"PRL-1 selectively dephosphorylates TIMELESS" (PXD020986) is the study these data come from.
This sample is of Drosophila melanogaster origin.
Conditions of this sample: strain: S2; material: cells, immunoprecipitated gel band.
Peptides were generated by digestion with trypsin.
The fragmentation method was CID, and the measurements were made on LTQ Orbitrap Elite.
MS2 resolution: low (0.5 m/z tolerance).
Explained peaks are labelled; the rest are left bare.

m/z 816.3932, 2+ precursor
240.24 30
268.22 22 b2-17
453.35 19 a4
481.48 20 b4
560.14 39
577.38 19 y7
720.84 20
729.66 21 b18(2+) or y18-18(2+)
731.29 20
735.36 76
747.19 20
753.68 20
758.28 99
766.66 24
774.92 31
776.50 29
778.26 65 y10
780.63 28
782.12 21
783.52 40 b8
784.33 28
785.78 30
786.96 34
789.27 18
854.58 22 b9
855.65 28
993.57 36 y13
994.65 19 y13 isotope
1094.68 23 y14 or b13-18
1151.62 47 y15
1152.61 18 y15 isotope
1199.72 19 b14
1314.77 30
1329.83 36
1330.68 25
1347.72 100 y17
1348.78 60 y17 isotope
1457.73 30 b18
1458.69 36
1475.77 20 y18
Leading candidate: RQPVGTGSAGGSGSGGSGR (prob. 99%)
PTMs: none; Calculated monoisotopic mass: 1630.7772 Da; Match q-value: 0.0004; Taxon: Drosophila melanogaster; Measured neutral mass: 1630.772 Da